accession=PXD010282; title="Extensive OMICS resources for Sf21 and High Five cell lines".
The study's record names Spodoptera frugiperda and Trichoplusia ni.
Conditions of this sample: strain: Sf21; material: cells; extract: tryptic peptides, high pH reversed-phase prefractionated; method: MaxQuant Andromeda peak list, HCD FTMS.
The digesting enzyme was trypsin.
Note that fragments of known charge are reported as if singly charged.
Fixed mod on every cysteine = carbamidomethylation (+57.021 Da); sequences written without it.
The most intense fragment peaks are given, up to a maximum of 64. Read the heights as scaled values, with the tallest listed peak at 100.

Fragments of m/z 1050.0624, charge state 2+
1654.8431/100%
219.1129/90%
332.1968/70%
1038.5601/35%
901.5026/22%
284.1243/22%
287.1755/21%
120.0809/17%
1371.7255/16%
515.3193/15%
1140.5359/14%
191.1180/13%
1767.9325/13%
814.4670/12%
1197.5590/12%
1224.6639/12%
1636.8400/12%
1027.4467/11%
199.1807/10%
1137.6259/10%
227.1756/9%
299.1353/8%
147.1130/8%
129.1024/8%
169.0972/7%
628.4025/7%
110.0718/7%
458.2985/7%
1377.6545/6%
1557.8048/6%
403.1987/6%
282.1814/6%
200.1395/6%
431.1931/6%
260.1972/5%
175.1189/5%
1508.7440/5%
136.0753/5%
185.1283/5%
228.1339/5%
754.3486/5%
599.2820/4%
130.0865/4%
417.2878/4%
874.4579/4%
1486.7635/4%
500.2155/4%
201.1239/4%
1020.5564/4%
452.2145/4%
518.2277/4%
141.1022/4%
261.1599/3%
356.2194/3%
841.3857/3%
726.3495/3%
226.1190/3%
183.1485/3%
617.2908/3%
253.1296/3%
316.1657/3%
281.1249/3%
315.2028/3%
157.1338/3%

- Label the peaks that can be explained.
  147.1130: y1
260.1972: y2
458.2985: y4
515.3193: y5
628.4025: y6
814.4670: y8
901.5026: y9
1038.5601: y10
1137.6259: y11
1224.6639: y12
1371.7255: y13
1486.7635: y14
1557.8048: y15
1654.8431: y16
1767.9325: y17
219.1129: b2
332.1968: b3
129.1024: y1-18
130.0865: y1-17
1020.5564: y10-18
1636.8400: y16-18
191.1180: a2
141.1022: int PA-28
157.1338: int AI-28
169.0972: int PA
185.1283: int AI
199.1807: int IL-28
227.1756: int IL
282.1814: int LPA
284.1243: int PAD
431.1931: int PADF
518.2277: int PADFS
617.2908: int PADFSV
110.0718: imm(H)
120.0809: imm(F)

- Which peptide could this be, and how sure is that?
  FAILPADFSVHSGELGPTLK
Certainty: confident

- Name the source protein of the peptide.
  long-chain-fatty-acid--CoA ligase (SFRICE_003080, A0A2H1WBR3, Spodoptera frugiperda), residues 686 to 705 (not unique: other genes encoding it, 1).

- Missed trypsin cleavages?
  None present.

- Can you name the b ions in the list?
  b2 and b3.